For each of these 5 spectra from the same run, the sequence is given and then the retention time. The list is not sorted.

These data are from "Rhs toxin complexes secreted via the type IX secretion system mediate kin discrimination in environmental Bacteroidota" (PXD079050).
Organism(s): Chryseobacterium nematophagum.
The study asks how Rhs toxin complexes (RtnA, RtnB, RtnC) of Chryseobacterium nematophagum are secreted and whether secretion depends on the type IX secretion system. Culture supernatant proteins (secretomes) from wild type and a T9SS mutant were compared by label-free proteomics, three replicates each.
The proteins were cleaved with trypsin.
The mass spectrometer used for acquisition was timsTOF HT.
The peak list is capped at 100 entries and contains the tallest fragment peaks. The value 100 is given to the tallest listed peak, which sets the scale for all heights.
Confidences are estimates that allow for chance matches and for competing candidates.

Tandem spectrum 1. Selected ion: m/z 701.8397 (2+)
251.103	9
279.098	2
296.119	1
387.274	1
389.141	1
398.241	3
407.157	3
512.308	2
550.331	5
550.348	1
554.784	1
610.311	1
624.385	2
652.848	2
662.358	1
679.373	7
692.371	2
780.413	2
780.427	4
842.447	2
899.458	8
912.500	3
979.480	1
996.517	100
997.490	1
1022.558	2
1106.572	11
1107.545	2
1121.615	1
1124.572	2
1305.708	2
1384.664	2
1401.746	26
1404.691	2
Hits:
#1 DYQPGYEYVLR, probability 99%
Interpreted peaks: [(387.274, "y(3) +VLR"), (550.331, "y(4) +Y"), (679.373, "y(5) +E"), (842.447, "y(6) +Y"), (899.458, "y(7) +G"), (996.517, "y(8) +P"), (1124.572, "y(9) +Q"), (279.098, "b(2) +DY"), (407.157, "b(3) +Q"), (662.358, "y(5)-NH3"), (979.480, "y(8)-NH3"), (1106.572, "y(9)-H2O"), (1107.545, "y(9)-NH3"), (389.141, "b(3)-H2O"), (251.103, "a(2)")]
Retention time: 39.5 min

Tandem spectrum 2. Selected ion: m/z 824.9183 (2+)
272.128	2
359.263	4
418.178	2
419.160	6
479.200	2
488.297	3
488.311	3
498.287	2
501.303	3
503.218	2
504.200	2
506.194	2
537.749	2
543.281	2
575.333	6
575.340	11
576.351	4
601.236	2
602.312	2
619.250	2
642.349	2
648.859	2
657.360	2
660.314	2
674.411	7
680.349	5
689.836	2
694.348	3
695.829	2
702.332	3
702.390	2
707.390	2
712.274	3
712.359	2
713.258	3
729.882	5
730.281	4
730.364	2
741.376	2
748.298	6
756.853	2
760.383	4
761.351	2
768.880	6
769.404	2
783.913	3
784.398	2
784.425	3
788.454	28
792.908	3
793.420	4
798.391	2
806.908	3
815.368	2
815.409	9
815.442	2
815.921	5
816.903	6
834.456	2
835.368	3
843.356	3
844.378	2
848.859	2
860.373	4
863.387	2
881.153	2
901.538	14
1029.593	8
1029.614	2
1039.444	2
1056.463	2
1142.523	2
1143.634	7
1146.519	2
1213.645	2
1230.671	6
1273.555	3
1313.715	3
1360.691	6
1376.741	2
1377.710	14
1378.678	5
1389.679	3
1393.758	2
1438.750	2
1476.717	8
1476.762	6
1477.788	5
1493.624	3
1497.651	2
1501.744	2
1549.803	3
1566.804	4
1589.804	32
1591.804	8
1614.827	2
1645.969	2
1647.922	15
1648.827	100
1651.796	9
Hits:
#1 GN[Deamidated]VM[Oxidation]SNQINVSELVK, probability 95%
Interpreted peaks: [(359.263, "y(3) +LVK"), (488.311, "y(4) +E"), (575.340, "y(5) +S"), (674.411, "y(6) +V"), (788.454, "y(7) +N"), (901.538, "y(8) +I"), (1029.593, "y(9) +Q"), (1143.634, "y(10) +N"), (1230.671, "y(11) +S"), (1377.710, "y(12) +M[Oxidation]"), (1476.762, "y(13) +V"), (1591.804, "y(14) +N[Deamidated]"), (272.128, "b(3) +GN[Deamidated]V"), (419.160, "b(4) +M[Oxidation]"), (506.194, "b(5) +S"), (748.298, "b(7) +NQ"), (1213.645, "y(11)-NH3"), (1313.715, "y(12)-CH4SO"), (1360.691, "y(12)-NH3"), (680.349, "y(12)-H2O^2"), (729.882, "y(13)-H2O^2"), (730.281, "b(7)-H2O"), (1273.555, "b(12)-NH3"), (815.921, "prec-H2O^2"), (1648.827, "prec")]
Retention time: 40.8 min

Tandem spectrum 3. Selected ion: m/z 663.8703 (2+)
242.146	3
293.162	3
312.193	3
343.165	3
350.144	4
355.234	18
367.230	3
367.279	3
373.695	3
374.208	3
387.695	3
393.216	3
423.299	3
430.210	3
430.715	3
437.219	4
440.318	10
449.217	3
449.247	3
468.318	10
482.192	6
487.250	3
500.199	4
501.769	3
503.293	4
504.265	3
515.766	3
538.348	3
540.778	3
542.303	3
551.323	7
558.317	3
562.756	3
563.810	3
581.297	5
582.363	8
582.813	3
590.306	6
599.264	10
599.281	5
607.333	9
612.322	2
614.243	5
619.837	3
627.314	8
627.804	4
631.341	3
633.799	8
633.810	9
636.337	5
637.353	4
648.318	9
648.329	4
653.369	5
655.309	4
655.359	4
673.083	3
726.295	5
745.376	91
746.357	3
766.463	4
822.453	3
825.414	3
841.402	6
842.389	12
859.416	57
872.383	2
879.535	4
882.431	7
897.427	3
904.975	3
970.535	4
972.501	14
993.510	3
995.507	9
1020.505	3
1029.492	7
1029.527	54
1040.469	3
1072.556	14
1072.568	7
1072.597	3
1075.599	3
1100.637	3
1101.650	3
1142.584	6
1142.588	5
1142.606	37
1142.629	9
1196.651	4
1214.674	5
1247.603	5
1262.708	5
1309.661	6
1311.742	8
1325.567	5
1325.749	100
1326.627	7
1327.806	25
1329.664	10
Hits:
#1 AILGINPGSEQ[Deamidated]VK, probability 90%
Interpreted peaks: [(504.265, "y(4)"), (648.318, "y(6) +GS"), (745.376, "y(7) +P"), (859.416, "y(8) +N"), (430.210, "y(8)^2"), (972.501, "y(9) +I"), (1029.527, "y(10) +G"), (1142.606, "y(11) +L"), (355.234, "b(4)"), (468.318, "b(5) +I"), (582.363, "b(6) +N"), (841.402, "y(8)-H2O"), (842.389, "y(8)-NH3"), (619.837, "y(12)-NH3^2"), (655.359, "prec-NH3^2"), (500.199, "int. PGSEQ[Deamidated]"), (599.264, "int. PGSEQ[Deamidated]V"), (430.715, "y(8)^2 iso1")]
Retention time: 37.8 min

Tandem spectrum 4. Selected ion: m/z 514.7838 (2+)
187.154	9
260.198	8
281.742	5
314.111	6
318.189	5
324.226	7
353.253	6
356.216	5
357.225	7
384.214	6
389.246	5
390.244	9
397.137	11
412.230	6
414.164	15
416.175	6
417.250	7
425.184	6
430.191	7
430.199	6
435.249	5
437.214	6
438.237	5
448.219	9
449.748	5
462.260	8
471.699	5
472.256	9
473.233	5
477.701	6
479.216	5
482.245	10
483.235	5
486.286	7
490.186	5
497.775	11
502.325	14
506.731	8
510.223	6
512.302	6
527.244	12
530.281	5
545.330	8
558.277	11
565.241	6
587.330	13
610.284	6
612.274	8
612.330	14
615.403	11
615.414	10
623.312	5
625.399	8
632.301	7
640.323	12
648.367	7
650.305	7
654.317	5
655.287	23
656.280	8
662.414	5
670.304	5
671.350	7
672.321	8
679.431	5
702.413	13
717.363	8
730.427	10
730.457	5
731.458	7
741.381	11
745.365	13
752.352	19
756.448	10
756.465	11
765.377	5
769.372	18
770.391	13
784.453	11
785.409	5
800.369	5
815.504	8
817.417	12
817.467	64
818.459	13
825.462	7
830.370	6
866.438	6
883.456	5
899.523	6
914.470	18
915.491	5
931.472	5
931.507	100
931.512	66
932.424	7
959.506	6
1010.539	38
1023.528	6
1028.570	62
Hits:
#1 PNSDILEIK, probability 99%
Interpreted peaks: [(260.198, "y(2) +IK"), (389.246, "y(3) +E"), (502.325, "y(4) +L"), (615.403, "y(5) +I"), (730.427, "y(6) +D"), (817.467, "y(7) +S"), (931.507, "y(8) +N"), (414.164, "b(4)"), (527.244, "b(5) +I"), (640.323, "b(6) +L"), (769.372, "b(7) +E"), (914.470, "y(8)-NH3"), (397.137, "b(4)-NH3"), (510.223, "b(5)-NH3"), (623.312, "b(6)-NH3"), (752.352, "b(7)-NH3"), (741.381, "a(7)"), (356.216, "int. ILE"), (430.191, "int. NSDI")]
Retention time: 45.1 min

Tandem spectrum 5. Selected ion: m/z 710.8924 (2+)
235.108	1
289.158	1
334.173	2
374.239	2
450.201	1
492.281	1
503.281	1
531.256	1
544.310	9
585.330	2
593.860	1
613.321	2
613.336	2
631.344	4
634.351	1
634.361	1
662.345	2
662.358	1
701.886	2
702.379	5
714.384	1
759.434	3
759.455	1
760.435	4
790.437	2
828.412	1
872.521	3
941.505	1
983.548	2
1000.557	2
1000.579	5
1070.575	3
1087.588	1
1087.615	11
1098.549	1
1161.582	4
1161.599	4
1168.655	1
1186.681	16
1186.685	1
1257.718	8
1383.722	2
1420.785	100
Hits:
#1 YAVSQLKQENIK, probability 99%
Interpreted peaks: [(374.239, "y(3) +NIK"), (503.281, "y(4) +E"), (631.344, "y(5) +Q"), (759.434, "y(6) +K"), (872.521, "y(7) +L"), (1000.579, "y(8) +Q"), (1087.615, "y(9) +S"), (544.310, "y(9)^2"), (1186.681, "y(10) +V"), (1257.718, "y(11) +A"), (235.108, "b(2) +YA"), (334.173, "b(3) +V"), (662.345, "b(6) +SQL"), (790.437, "b(7) +K"), (1161.582, "b(10) +QEN"), (613.336, "y(5)-H2O"), (983.548, "y(8)-NH3"), (492.281, "y(8)-NH3^2"), (1070.575, "y(9)-NH3"), (1168.655, "y(10)-H2O"), (585.330, "y(10)-NH3^2"), (531.256, "b(5)-H2O"), (701.886, "prec-H2O^2"), (702.379, "prec-NH3^2"), (1420.785, "prec")]
Retention time: 30.0 min